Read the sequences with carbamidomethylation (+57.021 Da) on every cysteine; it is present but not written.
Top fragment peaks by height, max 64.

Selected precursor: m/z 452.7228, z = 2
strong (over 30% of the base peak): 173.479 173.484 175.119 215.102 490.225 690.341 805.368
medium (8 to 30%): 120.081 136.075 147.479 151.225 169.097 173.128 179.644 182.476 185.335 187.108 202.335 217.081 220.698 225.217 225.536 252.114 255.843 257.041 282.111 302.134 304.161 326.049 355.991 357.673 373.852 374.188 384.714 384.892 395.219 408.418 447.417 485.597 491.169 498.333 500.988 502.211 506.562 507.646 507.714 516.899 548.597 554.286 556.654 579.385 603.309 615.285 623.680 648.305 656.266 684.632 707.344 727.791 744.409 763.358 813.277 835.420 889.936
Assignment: VDSLGEER [very strong, 99%]
Modified residues: none
Share of listed intensity explained: 33%
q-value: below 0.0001
Protein match: 2-C-methyl-D-erythritol 2,4-cyclodiphosphate synthase (CHLRE_12g503550v5, A8IJL3)
Location: 184-191
Fragment matches:
ion	m/z
y1	175.119
y2	304.161
y4	490.225
y5	603.309
y6	690.341
y7	805.368
b2	215.102
b3	302.134
a2	187.108

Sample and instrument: The biological material was derived from Chlamydomonas reinhardtii. Soluble secretome of mating Chlamydomonas reinhardtii gametes (plus and minus mixed) was analysed to find proteases and cleaved extracellular matrix proteins such as pherophorins. Proteins were fractionated by SDS-PAGE gel slices and identified by LC-MS/MS. Runs are replicate secretome preparations without a comparison between conditions. Sample details: material: soluble secretome of mating gametes; extract: SDS-PAGE gel slice, tryptic digest. Digestion of the proteins employed trypsin. Which instrument and fragmentation? Orbitrap Fusion and HCD.